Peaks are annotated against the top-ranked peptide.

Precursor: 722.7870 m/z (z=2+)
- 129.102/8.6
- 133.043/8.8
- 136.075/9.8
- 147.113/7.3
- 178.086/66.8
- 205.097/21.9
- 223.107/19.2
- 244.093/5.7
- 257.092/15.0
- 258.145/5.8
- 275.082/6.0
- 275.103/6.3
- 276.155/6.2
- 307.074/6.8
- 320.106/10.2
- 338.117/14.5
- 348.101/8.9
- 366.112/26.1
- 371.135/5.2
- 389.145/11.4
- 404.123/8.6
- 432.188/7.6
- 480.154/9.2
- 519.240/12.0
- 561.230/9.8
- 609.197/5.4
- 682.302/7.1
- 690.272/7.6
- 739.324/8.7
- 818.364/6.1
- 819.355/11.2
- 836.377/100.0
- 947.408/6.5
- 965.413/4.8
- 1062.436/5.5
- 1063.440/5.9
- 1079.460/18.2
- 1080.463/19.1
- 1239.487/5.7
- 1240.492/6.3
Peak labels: 129.10: y1-H2O | 133.04: immonium C(cam) | 136.08: immonium Y | 147.11: y1 | 178.09: a1 | 244.09: internal NE | 258.15: y2-H2O | 275.08: internal C(+57.02)N | 276.16: y2 | 338.12: a2 | 348.10: b2-H2O | 366.11: b2 | 404.12: internal C(+57.02)NE | 432.19: internal PGYN | 480.15: b3 | 519.24: y4 | 561.23: internal PGYNE | 609.20: b4 | 682.30: y5 | 690.27: internal PGYNEE | 739.32: y6 | 818.36: y7-H2O | 819.36: y7-NH3 | 836.38: y7 | 947.41: y8-H2O | 965.41: y8 | 1062.44: y9-NH3 | 1063.44: y9-NH3 M+1 | 1079.46: y9 | 1080.46: y9 M+1 | 1239.49: y10 | 1240.49: y10 M+1
Candidates, best first:
- (+42.01)-YC(+57.02)NEPGYNEEK (85%)
- none of these (15%)
Mods: acetylation on the N-terminus and carbamidomethylation on C2
Molecular formula: C61H85N15O24S
Theoretical neutral mass: 1443.5613 Da
Matched intensity: 82%
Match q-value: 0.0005
Neutral mass: 1443.559 Da

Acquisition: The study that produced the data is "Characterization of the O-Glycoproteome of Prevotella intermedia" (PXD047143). The sample was taken from Prevotella intermedia ATCC 25611 = DSM 20706. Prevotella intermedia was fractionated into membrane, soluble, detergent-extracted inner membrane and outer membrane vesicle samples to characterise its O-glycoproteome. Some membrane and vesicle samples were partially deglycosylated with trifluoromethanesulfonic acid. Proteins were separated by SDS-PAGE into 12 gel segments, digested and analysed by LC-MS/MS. Recorded for this sample: strain: ATCC 25611. The proteins underwent trypsin digestion. Note that the instrument was Orbitrap Fusion Lumos.